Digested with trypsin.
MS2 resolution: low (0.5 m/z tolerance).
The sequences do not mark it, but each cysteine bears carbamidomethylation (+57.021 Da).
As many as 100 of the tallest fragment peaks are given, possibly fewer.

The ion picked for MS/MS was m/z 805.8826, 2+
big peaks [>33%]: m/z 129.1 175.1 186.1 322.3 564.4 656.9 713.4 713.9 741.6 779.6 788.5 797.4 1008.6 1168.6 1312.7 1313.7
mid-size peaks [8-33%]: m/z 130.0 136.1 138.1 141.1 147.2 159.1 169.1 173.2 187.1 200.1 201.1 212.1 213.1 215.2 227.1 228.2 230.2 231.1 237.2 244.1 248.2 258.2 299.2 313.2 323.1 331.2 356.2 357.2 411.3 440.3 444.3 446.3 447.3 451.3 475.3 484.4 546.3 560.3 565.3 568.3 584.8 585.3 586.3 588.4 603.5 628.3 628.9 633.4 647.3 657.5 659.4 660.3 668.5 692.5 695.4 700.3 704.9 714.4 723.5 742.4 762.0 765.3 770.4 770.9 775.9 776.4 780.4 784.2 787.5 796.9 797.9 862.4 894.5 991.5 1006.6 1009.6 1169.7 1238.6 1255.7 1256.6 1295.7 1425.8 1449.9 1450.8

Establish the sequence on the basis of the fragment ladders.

A precursor at m/z 805.8826 with charge 2+ means a neutral mass of 1609.751 Da.

Reading the y ions from the C-terminus, with water plus a proton (19.018) as the start:
y1 175.1: +156.1 = R
y2 322.3: +147.2 = F
y3 451.3: +129.0 = E
y4 564.4: +113.1 = L/I
y5 692.5: +128.1 = K/Q
y6 779.6: +87.1 = S
y7 894.5: +114.9 = D
y8 1008.6: +114.1 = N
y9 1168.6: +160.0 = C(+57.02)
y10 1255.7: +87.1 = S
y11 1312.7: +57.0 = G
y12 1425.8: +113.1 = L/I
Subtracting the last y ion from MH+: 185.0 = maybe A + N, or G + K/Q; order not shown

The b series goes from the N-terminus, and its starting value is a proton (1.007):
b2 186.1: +185.1 = maybe A + N, or G + K/Q; order not shown
b3 299.2: +113.1 = L/I
b4 356.2: +57.0 = G

Sequence with mass gaps: <gap 185.1>LGSCNDS(K/Q)LEFR. L stands for leucine or isoleucine, which have the same mass.

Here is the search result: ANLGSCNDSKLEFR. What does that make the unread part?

AN accounts for the 185.1 gap (calc. 185.080).
Whole peptide: calculated 1609.752 Da, measured 1609.751.

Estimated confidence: almost certain, 99%
Annotation: 175.1 is y1+, 322.3 is y2+, 451.3 is y3+, 564.4 is y4+, 692.5 is y5+, 779.6 is y6+, 894.5 is y7+, 1008.6 is y8+, 1168.6 is y9+, 1255.7 is y10+, 628.3 is y10++, 1312.7 is y11+, 656.9 is y11++, 1425.8 is y12+, 713.4 is y12++, 770.4 is y13++, 186.1 is b2+, 299.2 is b3+, 356.2 is b4+, 546.3 is y4-H2O+, 1238.6 is y10-NH3+, 169.1 is b2-NH3+, 585.3 is b6-H2O+, 796.9 is parent-H2O++, 565.3 is y4+ iso1, 780.4 is y6+ iso1, 1009.6 is y8+ iso1, 1169.7 is y9+ iso1, 1256.6 is y10+ iso1, 1313.7 is y11+ iso1